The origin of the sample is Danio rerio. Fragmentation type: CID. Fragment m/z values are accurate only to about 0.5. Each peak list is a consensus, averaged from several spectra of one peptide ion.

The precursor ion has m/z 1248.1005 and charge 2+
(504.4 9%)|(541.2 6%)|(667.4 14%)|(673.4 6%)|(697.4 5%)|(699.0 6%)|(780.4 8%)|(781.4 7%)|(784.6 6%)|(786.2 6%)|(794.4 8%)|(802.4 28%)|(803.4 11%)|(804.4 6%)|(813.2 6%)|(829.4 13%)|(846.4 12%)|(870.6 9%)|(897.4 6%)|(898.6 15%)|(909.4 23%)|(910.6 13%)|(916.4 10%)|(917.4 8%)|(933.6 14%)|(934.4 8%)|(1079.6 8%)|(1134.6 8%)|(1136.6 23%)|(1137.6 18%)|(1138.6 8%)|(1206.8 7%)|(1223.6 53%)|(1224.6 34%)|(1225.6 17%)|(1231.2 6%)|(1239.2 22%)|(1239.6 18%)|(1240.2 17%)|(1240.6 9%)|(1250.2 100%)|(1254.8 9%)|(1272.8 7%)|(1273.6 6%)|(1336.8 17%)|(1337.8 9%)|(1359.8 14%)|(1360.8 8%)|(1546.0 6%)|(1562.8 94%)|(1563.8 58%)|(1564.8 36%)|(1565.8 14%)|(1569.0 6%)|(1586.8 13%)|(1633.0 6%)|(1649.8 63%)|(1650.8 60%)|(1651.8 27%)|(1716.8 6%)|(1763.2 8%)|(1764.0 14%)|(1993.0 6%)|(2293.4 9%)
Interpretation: IDQDNFLSPEISGGIELYNADGK [0.99]
Molecular formula: C109H167N27O40
Monoisotopic mass: 2494.1864 Da
Explained peaks: 504.4 [y5]; 667.4 [y6]; 780.4 [y7]; 829.4 [b7-NH3]; 846.4 [b7]; 909.4 [y8]; 910.6 [y8 isotope]; 916.4 [b8-NH3]; 933.6 [b8]; 934.4 [b8 isotope]; 1079.6 [y10]; 1136.6 [y11]; 1137.6 [y11 isotope]; 1223.6 [y12]; 1224.6 [y12 isotope]; 1239.2 [p-H2O++]; 1272.8 [b11]; 1336.8 [y13]; 1337.8 [y13 isotope]; 1359.8 [b12]; 1360.8 [b12 isotope]; 1562.8 [y15]; 1563.8 [y15 isotope]; 1586.8 [b15]; 1649.8 [y16]; 1650.8 [y16 isotope]